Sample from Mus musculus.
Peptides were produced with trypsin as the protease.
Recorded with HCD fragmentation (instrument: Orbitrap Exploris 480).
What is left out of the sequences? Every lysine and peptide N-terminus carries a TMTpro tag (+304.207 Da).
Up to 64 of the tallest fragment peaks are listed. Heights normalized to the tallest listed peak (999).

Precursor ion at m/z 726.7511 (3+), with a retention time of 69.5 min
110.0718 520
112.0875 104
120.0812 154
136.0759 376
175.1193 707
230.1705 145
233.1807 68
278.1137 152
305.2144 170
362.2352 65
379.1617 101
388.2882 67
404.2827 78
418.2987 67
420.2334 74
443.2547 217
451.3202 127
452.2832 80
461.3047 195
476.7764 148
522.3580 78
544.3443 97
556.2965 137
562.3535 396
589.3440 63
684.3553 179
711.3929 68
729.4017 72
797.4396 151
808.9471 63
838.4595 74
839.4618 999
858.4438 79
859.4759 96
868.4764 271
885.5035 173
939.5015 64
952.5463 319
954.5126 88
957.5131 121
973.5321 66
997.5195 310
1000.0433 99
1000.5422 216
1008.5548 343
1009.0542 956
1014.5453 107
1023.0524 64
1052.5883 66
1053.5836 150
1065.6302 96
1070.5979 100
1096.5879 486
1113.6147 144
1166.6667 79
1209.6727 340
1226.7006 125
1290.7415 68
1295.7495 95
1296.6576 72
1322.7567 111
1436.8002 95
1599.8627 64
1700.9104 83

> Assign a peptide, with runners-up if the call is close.
GVTYNIIVEALQNQRR
Estimated confidence: very strong, 99%

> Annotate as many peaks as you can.
b5 at 839.46, y1 at 175.12, y9-NH3 at 1096.59, b3 at 562.35, imm(Y) at 136.08, y10-NH3 at 1209.67, b6 at 952.55, y8-NH3 at 997.52, y7-NH3 at 868.48, y7^2+ at 443.25, b2 at 461.30, y5-NH3 at 684.36, y7 at 885.50, whole tag at 305.21, int. YN at 278.11, y6-NH3 at 797.44, y9 at 1113.61, y4-NH3 at 556.30, y10 at 1226.70, y11-NH3 at 1322.76, y8 at 1014.55, imm(R-NH3) at 112.09, int. TYN at 379.16, b3-H2O at 544.34, y14^2+ at 859.48, b7 at 1065.63, y12-NH3 at 1436.80, y14-NH3 at 1700.91, b1 at 362.24, y13-NH3 at 1599.86, y13^2+ at 808.95